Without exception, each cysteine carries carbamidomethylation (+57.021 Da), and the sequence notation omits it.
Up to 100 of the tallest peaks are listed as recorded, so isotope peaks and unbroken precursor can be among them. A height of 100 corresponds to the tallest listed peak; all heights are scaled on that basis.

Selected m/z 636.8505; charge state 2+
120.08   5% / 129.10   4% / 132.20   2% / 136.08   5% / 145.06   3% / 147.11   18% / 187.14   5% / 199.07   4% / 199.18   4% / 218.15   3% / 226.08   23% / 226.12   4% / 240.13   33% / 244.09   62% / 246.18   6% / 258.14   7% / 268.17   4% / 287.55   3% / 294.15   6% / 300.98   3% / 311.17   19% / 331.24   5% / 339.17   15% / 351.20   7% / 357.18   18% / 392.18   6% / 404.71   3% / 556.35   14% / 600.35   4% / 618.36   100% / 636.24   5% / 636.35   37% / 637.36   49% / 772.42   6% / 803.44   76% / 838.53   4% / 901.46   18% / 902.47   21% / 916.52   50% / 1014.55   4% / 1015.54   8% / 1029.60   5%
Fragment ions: [(147.11, "y_1"), (351.20, "y_3"), (618.36, "y_6"), (803.44, "y_8"), (916.52, "y_9"), (1029.60, "y_10"), (244.09, "b_2"), (357.18, "b_3"), (129.10, "y_1-H2O"), (226.08, "b_2-H2O"), (339.17, "b_3-H2O"), (226.12, "QP internal"), (120.08, "imm. F")]
Proposed peptide: ENILGQPGLGFK
Certainty: almost certain
Modifications: none | Calculated mass: 1271.6874 Da | Precursor mass error: -0.7 ppm | Intensity explained: 57% | Bond coverage: 6 of 11 | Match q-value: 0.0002 | Precursor neutral mass: 1271.686 Da | Residues the ladder does not order: E1-N2, G5-Q6, P7-L9, G10-F11

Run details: Organisms in this study: Spodoptera frugiperda and Trichoplusia ni. Conditions of this sample: strain: High Five; material: cells; extract: tryptic peptides, high pH reversed-phase prefractionated; method: MaxQuant Andromeda peak list, HCD FTMS. The protease used was trypsin. Peaks come from MaxQuant's processed lists, in which most multiply charged fragments are given as 1+.